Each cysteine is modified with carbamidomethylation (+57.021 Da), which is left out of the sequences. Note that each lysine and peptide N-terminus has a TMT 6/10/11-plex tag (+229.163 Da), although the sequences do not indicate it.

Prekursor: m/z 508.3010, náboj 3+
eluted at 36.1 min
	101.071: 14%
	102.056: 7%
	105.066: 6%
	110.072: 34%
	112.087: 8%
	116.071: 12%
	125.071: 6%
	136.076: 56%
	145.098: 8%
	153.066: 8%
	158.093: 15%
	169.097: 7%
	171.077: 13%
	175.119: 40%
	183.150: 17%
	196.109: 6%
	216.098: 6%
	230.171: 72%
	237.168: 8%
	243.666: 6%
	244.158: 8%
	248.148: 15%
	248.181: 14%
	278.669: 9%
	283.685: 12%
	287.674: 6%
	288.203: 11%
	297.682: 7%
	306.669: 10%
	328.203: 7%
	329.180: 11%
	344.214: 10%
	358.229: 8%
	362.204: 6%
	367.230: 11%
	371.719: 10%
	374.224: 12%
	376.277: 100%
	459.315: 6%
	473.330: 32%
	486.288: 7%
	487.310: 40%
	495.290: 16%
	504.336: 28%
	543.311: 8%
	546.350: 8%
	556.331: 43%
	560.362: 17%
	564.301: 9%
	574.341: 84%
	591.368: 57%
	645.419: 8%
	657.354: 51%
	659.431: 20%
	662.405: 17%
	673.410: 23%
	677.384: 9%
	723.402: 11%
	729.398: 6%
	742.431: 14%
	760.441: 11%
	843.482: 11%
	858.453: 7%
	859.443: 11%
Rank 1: GSLSVSTASQK, almost certain
Mods: only the fixed ones
Elemental formula: C59[13C]8H117N15[15N]2O22
Mass error: +2.9 ppm
Bond coverage: 9 of 10
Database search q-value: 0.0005
Protein match: Ependymin (LOC100699761, I3KPN7)
Specificity: one end was not made by the enzyme
Residues the ladder does not order: G1-S2
Explained peaks:
mz,ion
376.277,y1
504.336,y2
591.368,y3
662.405,y4
374.224,b2
487.310,b3
574.341,b4
673.410,b5
760.441,b6
244.158,y2-17^2
287.674,y3-17^2
556.331,b4-18
742.431,b6-18
843.482,b7-18
459.315,a3
546.350,a4
645.419,a5
101.071,immonium Q
230.171,intact tag

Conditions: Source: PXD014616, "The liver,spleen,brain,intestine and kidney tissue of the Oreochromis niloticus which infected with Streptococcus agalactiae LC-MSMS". Sampled organism(s): Oreochromis niloticus niloticus. Recorded for this sample: fraction: 5. Digest: trypsin. Instrument used: Q Exactive. Fragmentation used: HCD.